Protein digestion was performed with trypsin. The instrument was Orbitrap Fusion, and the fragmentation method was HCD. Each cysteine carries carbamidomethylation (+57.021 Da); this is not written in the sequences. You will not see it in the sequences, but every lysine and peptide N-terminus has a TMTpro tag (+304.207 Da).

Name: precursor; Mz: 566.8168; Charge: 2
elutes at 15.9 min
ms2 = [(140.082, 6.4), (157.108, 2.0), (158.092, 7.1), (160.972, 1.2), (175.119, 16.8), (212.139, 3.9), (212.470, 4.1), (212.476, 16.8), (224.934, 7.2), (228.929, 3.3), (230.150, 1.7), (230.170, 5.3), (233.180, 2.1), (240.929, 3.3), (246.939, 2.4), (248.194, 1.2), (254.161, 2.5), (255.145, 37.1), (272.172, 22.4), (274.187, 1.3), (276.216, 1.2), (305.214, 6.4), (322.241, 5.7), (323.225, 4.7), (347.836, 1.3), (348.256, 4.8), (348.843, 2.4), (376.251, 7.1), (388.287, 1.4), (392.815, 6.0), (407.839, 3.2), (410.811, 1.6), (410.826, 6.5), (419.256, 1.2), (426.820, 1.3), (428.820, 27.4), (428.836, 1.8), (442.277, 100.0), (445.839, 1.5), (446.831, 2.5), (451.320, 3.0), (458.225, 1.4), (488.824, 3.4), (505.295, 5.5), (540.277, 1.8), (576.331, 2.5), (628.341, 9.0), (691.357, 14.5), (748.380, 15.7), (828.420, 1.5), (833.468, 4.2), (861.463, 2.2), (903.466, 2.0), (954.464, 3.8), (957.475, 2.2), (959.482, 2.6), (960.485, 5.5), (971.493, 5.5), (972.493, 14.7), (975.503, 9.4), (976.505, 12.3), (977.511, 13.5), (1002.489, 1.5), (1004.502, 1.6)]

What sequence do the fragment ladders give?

The uncharged mass of the precursor at m/z 566.8168 (2+) is 1131.619 Da.

In the y series, reading runs from the C-terminus and begins at water plus a proton (19.018):
y1 175.119: +156.101 = R
y2 272.172: +97.053 = P
y4 442.277: +170.105 = a gap (could be A + V, or G + L/I, in either order)
y 628.341: +186.064 = a gap (could be W, or A + D, or E + G, in either order)
MH+ minus the last y ion: 504.29 = a gap (could be A + E, after taking off the terminal +304.21, in either order)

b ions: N-terminus first, starting mass one proton (1.007):
b1 376.251: +375.244 = A with the terminal +304.21
b2 505.295: +129.044 = E
b3 576.331: +71.036 = A
b4 691.357: +115.026 = D
b5 748.380: +57.023 = G
b6 861.463: +113.083 = L/I
Subtracting water and the last b ion from MH+: 253.15 = a gap (could be P + R, in either order)

The matched peptide is AEADGIPR, calculated mass 1131.621 Da. These steps cannot tell L from I.

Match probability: 99%
Explained peaks:
y1-H2O	157.108
y1-NH3	158.092
y1	175.119
y2-H2O	254.161
y2-NH3	255.145
y2	272.172
intact tag	305.214
a1	348.256
b1	376.251
y4	442.277
b2	505.295
y5-NH3	540.277
b3	576.331
y6	628.341
b4	691.357
b5	748.380
a6	833.468
b6	861.463